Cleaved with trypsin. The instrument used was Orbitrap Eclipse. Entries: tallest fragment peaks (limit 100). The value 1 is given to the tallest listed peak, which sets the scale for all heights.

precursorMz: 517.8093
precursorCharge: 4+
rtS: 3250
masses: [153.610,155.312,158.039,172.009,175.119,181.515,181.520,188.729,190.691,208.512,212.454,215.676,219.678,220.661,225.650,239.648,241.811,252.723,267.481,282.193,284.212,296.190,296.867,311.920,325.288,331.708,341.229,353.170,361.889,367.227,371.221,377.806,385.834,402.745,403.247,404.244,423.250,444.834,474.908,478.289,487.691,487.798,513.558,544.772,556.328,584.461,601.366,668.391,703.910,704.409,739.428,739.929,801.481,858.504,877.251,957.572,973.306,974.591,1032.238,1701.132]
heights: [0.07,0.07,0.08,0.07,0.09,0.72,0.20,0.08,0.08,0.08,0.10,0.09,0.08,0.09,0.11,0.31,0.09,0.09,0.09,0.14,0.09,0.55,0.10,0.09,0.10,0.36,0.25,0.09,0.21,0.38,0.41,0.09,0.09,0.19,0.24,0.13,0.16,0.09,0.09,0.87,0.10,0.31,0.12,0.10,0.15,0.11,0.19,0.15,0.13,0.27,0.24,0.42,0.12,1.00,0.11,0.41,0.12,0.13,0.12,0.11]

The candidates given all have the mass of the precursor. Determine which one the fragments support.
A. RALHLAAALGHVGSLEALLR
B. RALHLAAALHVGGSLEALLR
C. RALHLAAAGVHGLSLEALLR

Pick A, RALHLAAALGHVGSLEALLR. Ion types: b and y; matched: 21 for A, 16 for B and 15 for C.

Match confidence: 0.99
Fragment assignments: y1 175.119, b4^2 239.648, b5^2 296.190, b6^2 331.708, b3 341.229, b7^2 367.227, b11^3 371.221, b8^2 402.745, b12^3 404.244, b13^3 423.250, b4 478.289, b10^2 487.798, b11^2 556.328, y5 601.366, y13^2 668.391, y14^2 703.910, y15^2 739.428, y15^2 M+1 739.929, y7 801.481, y8 858.504, y9 957.572, b10 974.591